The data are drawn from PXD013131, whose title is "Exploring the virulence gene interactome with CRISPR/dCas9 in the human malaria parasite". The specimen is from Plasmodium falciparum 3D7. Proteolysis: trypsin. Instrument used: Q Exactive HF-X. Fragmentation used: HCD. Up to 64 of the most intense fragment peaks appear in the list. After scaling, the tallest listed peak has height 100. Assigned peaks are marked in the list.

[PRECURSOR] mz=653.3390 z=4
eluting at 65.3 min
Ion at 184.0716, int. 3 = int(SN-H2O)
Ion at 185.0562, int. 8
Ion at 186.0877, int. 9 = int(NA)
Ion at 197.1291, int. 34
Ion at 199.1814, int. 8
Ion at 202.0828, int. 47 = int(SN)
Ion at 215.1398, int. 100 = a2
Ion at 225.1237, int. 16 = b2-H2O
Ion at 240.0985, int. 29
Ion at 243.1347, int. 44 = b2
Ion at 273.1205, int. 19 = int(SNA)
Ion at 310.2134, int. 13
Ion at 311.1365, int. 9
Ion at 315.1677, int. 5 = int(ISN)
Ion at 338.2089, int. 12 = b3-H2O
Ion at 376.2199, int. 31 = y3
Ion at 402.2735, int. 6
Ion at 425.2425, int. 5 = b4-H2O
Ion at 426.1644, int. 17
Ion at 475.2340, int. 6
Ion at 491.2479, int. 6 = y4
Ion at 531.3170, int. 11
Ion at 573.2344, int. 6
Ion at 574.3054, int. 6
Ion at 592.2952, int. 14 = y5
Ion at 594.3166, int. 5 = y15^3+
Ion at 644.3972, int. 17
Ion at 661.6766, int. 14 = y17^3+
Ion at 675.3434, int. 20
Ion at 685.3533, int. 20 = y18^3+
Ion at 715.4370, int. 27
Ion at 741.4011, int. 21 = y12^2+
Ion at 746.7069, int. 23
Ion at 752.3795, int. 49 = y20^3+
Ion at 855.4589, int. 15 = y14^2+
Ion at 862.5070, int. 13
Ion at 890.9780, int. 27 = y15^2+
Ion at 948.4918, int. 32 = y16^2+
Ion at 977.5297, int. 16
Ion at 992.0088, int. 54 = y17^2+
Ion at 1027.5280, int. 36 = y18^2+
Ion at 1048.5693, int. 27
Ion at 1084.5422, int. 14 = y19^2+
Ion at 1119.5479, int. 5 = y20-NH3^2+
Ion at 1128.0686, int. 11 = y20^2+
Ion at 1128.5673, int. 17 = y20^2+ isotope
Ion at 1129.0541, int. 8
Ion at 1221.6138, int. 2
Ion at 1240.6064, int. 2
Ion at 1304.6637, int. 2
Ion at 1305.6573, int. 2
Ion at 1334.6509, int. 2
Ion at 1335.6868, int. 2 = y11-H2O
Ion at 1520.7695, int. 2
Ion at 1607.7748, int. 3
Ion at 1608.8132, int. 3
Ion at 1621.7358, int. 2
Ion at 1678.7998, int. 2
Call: ELISNASDALDKIRYESITDTQK
Estimated confidence: 0.99
Modified residues: none
Chemical formula: C111H184N30O42
Precursor error: +3.2 ppm
Share of listed intensity explained: 66%
Bonds covered: 12 of 22
Protein match: Heat shock protein 90 (PF3D7_0708400, Q8IC05)
Order not fixed by the main ion series: E1-L2, L10-D11, K12-I18, T21-K23